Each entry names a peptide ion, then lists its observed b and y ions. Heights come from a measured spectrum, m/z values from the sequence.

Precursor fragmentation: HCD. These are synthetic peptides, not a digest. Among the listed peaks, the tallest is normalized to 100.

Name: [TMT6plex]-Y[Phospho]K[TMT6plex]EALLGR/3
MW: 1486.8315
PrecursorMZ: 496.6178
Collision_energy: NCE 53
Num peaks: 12
175.119 100 y1
232.140 42 y2
345.224 26 y3
415.733 14 b2²⁺
458.309 16 y4
473.200 23 b1
480.254 45 b3²⁺
508.327 2 y7²⁺
515.772 13 b4²⁺
529.346 30 y5
658.388 7 y6
959.500 4 b3

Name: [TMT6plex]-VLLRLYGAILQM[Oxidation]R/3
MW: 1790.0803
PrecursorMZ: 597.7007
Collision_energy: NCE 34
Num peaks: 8
175.119 100 y1
329.239 25 b1
356.258 75 b4²⁺
558.361 25 b8²⁺
563.297 25 y4
614.903 100 b9²⁺
671.445 100 b10²⁺
735.474 100 b11²⁺

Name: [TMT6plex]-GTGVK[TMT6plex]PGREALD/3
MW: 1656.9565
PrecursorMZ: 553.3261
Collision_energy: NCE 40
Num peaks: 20
134.045 4 y1
247.129 8 y2
287.192 7 b1
388.239 5 b2
445.261 12 b3
451.297 100 b5²⁺
528.334 7 b7²⁺
544.329 13 b4
557.825 5 y8²⁺
603.310 2 y5
607.359 3 y9²⁺
635.869 6 y10²⁺
660.331 3 y6
670.906 13 b9²⁺
686.393 7 y11²⁺
706.425 5 b10²⁺
757.384 26 y7
901.587 1 b5
1114.642 3 y8
1213.710 2 y9

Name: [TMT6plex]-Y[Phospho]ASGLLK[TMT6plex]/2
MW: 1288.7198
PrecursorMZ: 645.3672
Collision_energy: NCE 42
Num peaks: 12
376.276 100 y1
473.200 68 b1
489.360 55 y2
544.237 25 b2
602.444 12 y3
631.269 16 b3
659.465 20 y4
688.290 40 b4
746.497 28 y5
801.375 61 b5
817.534 31 y6
914.459 32 b6

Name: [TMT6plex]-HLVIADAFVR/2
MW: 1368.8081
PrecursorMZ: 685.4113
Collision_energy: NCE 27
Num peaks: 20
175.119 32 y1
274.187 3 y2
367.229 54 b1
439.768 15 b6²⁺
475.287 19 b7²⁺
480.313 36 b2
492.293 100 y4
548.821 5 b8²⁺
579.382 31 b3
607.320 5 y5
678.357 12 y6
692.466 15 b4
763.503 6 b5
791.441 20 y7
878.530 57 b6
890.509 26 y8
949.567 9 b7
1003.594 31 y9
1096.635 7 b8
1195.704 7 b9

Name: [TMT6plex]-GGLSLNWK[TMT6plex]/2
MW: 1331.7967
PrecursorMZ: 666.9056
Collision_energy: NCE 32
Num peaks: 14
287.192 30 b1
344.213 35 b2
376.276 100 y1
457.297 65 b3
544.329 72 b4
562.355 80 y2
657.413 62 b5
676.398 73 y3
771.456 92 b6
789.482 34 y4
876.514 54 y5
957.536 32 b7
989.598 10 y6
1046.620 18 y7

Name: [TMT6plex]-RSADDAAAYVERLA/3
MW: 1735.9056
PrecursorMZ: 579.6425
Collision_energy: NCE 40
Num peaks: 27
193.639 3 b1²⁺
203.139 4 y2
237.155 3 b2²⁺
272.674 2 b3²⁺
330.187 50 b4²⁺
359.240 16 y3
387.701 100 b5²⁺
423.219 23 b6²⁺
458.738 25 b7²⁺
488.283 14 y4
494.256 27 b8²⁺
544.340 2 b3
575.788 16 b9²⁺
587.351 24 y5
625.322 4 b10²⁺
659.367 4 b4
689.844 3 b11²⁺
750.414 25 y6
774.394 11 b5
821.452 21 y7
845.431 6 b6
892.489 12 y8
916.469 5 b7
963.526 16 y9
987.506 9 b8
1078.553 8 y10
1150.569 2 b9

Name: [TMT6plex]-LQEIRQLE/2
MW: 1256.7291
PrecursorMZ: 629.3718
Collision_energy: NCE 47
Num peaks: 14
148.060 20 y1
261.145 8 y2
343.254 60 b1
389.203 2 y3
435.274 17 b5²⁺
471.313 68 b2
499.303 3 b6²⁺
545.304 10 y4
600.355 100 b3
658.388 24 y5
713.440 21 b4
787.431 4 y6
869.541 3 b5
915.489 6 y7

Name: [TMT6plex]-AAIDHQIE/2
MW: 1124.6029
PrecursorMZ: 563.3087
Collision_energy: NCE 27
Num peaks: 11
148.060 2 y1
261.145 3 y2
369.211 9 b5²⁺
389.203 3 y3
433.240 100 b6²⁺
485.328 2 b3
489.782 39 b7²⁺
526.262 2 y4
600.355 11 b4
737.414 13 b5
865.473 2 b6

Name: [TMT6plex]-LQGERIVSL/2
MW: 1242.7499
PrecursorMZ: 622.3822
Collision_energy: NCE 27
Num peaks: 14
132.102 5 y1
219.134 48 y2
318.202 6 y3
343.254 64 b1
407.243 58 b5²⁺
463.785 23 b6²⁺
471.313 21 b2
513.319 100 b7²⁺
528.334 4 b3
556.835 74 b8²⁺
587.388 33 y5
657.377 33 b4
773.452 14 y7
901.510 32 y8

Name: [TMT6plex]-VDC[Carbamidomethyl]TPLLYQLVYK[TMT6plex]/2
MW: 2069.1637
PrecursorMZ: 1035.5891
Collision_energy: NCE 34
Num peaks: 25
329.239 45 b1
376.276 74 y1
444.266 100 b2
539.339 97 y2
604.296 33 b3
638.407 41 y3
683.421 1 y9²⁺
705.344 67 b4
751.492 27 y4
802.397 2 b5
871.473 1 y12²⁺
879.550 20 y5
915.481 29 b6
1028.565 42 b7
1042.613 28 y6
1155.698 9 y7
1191.628 14 b8
1268.782 1 y8
1319.687 11 b9
1365.834 21 y9
1432.771 7 b10
1466.882 2 y10
1531.839 5 b11
1626.913 3 y11
1741.940 1 y12

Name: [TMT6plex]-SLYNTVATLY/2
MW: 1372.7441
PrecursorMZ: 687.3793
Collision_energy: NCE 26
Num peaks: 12
182.081 11 y1
295.165 32 y2
396.213 12 y3
430.286 2 b2
467.250 4 y4
593.350 8 b3
707.393 20 b4
808.440 100 b5
907.509 64 b6
978.546 69 b7
1079.593 86 b8
1192.677 6 b9